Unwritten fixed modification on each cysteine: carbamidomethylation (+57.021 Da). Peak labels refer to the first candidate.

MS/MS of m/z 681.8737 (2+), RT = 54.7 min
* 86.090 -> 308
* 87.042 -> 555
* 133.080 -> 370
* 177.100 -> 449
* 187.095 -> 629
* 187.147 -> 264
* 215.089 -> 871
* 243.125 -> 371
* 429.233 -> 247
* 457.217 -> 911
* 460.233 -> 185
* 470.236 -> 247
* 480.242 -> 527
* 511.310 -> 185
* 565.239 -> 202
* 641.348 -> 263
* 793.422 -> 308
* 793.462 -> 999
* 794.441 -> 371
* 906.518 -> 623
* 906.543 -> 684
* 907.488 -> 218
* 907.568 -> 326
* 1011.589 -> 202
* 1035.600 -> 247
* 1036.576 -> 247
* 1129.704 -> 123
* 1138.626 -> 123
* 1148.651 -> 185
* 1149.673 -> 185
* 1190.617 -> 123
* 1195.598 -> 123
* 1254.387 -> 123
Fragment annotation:
ion	m/z
y7	793.462
y8	906.543
y9	1035.600
y10	1148.651
Leading candidate: DVLEIITVFSAR
P(correct): 0.90
Modified residues: none
Calculated mass: 1361.7555 Da
Explained intensity: 18%
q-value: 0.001
Residues the ladder does not order: D1-V2, I6-R12

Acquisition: Sample details: organism: Helicobacter pylori. The protein sample was treated with trypsin for digestion.